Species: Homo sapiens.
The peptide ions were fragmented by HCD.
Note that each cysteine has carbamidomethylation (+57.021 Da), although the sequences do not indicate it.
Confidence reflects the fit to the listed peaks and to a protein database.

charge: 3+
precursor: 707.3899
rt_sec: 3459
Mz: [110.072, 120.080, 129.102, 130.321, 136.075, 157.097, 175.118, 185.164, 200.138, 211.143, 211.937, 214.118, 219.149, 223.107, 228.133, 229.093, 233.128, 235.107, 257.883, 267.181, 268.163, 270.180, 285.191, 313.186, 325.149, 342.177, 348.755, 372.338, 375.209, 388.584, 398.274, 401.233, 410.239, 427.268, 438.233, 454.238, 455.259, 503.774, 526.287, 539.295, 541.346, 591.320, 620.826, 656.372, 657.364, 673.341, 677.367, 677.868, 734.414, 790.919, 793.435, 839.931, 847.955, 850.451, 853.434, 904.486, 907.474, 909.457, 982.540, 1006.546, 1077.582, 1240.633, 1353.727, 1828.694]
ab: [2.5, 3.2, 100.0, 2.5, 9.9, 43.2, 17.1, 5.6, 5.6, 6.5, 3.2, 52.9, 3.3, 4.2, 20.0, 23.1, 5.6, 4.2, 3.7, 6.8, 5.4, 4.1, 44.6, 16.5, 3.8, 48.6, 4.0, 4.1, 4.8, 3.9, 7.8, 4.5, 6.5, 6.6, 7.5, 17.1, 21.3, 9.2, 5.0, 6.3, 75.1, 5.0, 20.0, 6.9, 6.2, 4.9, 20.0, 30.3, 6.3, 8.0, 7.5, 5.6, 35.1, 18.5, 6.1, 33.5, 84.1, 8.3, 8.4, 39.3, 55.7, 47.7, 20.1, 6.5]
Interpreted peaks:
immonium H: 110.072
a(2): 129.102
immonium Y: 136.075
b(2): 157.097
y(1): 175.118
int LN-CO: 200.138
int PL: 211.143
b(3): 214.118
int LN: 228.133
int NN: 229.093
int YA: 235.107
int GPL: 268.163
int GVL: 270.180
a(4): 285.191
b(4): 313.186
int LNN: 342.177
y(9)++: 454.238
int LNNL: 455.259
y(10)++: 503.774
y(11)++: 539.295
y(5): 541.346
y(12)++: 620.826
y(6): 656.372
y(13)++: 677.367
y(13)++ isotope: 677.868
y(15)++: 790.919
y(7): 793.435
y(16)++: 847.955
y(8): 850.451
y(17)++: 904.486
y(9): 907.474
y(19)++: 982.540
y(10): 1006.546
y(11): 1077.582
y(12): 1240.633
y(13): 1353.727
Sequence: GVGVLNNLLYAVGGHDGPLVR (confidence 99%)
Mods: none | Formula: C95H154N28O27 | Calculated monoisotopic mass: 2119.1538 Da | Mass error: -2.8 ppm | Matched intensity: 87% | Cleavages seen: 15 of 20 | Species: Homo sapiens